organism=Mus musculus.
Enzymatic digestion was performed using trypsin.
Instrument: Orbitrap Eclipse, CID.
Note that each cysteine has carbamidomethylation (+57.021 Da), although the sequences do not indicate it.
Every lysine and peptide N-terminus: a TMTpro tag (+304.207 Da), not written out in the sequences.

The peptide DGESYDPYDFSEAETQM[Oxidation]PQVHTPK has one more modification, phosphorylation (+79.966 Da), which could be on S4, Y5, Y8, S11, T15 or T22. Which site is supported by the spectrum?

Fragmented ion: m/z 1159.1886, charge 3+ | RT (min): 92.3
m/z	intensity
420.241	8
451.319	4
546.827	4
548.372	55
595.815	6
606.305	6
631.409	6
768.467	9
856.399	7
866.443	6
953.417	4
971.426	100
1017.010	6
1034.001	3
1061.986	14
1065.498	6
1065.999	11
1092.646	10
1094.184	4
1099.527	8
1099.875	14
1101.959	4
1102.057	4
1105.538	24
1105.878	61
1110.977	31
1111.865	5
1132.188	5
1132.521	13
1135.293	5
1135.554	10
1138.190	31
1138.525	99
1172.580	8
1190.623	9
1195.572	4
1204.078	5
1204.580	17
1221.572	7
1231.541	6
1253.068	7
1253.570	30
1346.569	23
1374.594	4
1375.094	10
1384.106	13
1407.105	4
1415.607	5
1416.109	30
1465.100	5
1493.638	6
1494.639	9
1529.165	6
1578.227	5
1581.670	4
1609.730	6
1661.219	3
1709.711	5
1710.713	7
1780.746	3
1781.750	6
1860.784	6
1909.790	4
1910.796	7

The fragment evidence, y7++ at 595.815, y4+ at 866.443 and y7+ at 1190.623, agrees with T22 but not with T15. A fit to y7++ at 595.815, y4+ at 866.443 and y7+ at 1190.623 is obtained with T22 and not with S11. Localization to T22 is in line with y4+ at 866.443, y7+ at 1190.623 and b9+ at 1346.569; localization to Y8 is not. The modification is assigned to T22: DGESYDPYDFSEAETQM[Oxidation]PQVHT[Phospho]PK.

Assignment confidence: 99%
Fragment ions: 420.241 -> b1+, 451.319 -> y1+, 546.827 -> y7-H3PO4++, 548.372 -> y2+, 595.815 -> y7++, 606.305 -> b3+, 631.409 -> y3-H3PO4+, 768.467 -> y4-H3PO4+, 856.399 -> b5+, 866.443 -> y4+, 953.417 -> b6-H2O+, 971.426 -> b6+, 1065.498 -> y15++, 1065.999 -> y15++ isotope, 1092.646 -> y7-H3PO4+, 1190.623 -> y7+, 1204.078 -> y18-H3PO4++, 1231.541 -> b8+, 1253.068 -> y18++, 1346.569 -> b9+, 1415.607 -> b22-H3PO4++, 1493.638 -> b10+, 1494.639 -> b10+ isotope, 1709.711 -> b12+, 1710.713 -> b12+ isotope, 1780.746 -> b13+, 1781.750 -> b13+ isotope, 1909.790 -> b14+, 1910.796 -> b14+ isotope